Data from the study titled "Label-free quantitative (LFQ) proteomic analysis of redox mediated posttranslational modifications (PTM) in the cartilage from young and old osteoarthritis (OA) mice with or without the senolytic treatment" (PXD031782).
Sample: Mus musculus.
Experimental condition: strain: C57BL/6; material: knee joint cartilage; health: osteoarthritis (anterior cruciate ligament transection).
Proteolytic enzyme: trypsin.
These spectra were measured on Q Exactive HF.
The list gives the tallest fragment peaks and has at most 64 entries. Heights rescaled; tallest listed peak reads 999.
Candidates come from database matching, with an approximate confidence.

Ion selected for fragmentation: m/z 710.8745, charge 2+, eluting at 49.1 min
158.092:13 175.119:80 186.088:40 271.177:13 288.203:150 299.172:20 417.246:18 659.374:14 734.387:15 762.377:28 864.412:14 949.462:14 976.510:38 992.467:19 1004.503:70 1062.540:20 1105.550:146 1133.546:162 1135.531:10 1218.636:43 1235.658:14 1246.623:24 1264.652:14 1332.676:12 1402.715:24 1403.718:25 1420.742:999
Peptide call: ANLLQAEIEELR with a sodium ion in place of a proton (+21.982 Da); the site is not settled (90%)
Peaks accounted for:
ion	m/z
a(2)	158.09
y(1)	175.12
b(2)	186.09
a(3)	271.18
y(2)	288.20
b(3)	299.17
y(3)	417.25
y(5)	659.37
b(7)	762.38
y(7)-NH3	864.41
a(9)	976.51
y(8)-NH3	992.47
b(9)	1004.50
y(9)-NH3	1105.55
b(10)	1133.55
y(10)-NH3	1218.64
y(10)	1235.66
b(11)	1246.62
y(11)-NH3	1332.68
precursor	1420.74